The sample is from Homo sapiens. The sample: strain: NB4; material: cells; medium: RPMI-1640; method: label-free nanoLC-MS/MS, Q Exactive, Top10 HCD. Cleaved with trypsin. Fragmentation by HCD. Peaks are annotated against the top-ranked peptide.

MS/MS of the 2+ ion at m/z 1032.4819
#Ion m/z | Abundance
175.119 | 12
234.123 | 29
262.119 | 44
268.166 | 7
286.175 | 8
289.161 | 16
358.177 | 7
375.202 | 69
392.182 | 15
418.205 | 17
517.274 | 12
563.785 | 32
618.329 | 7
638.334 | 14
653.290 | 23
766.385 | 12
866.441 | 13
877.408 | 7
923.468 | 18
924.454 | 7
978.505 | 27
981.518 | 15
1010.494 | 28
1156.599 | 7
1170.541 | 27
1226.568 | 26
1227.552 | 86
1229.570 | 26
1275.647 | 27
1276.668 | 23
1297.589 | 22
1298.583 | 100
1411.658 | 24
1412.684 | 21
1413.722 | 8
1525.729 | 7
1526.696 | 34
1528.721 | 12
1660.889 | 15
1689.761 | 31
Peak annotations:
y1 +R 175.12
y2 +N 289.16
y3 +Q[Deamidated] 418.21
y4 +V 517.27
y5 +T 618.33
y7 +TF 866.44
y8 +G 923.47
y9 +S 1010.49
y10 +C[Carbamidomethyl] 1170.54
y11 +G 1227.55
y12 +A 1298.58
y13 +I 1411.66
y14 +D 1526.70
y15 +Y 1689.76
b2 +NF 262.12
b3 +L 375.20
b5 +YD 653.29
b6 +I 766.39
b3-NH3 358.18
b8-NH3 877.41
a2 234.12
int. LYD 392.18
Rank 1: NFLYDIAGC[Carbamidomethyl]SGTFTVQ[Deamidated]NR
Estimated confidence: fairly high, 90%
Close rivals: NFLYDIAGC[Carbamidomethyl]SGTFTVQN[Deamidated]R, very low, 5%
The fragments leave the site open.
Mods: carbamidomethylation on C9 and deamidation on Q16
Backbone bonds with an ion: 15 of 17
Organism: Homo sapiens
Precursor neutral mass: 2062.949 Da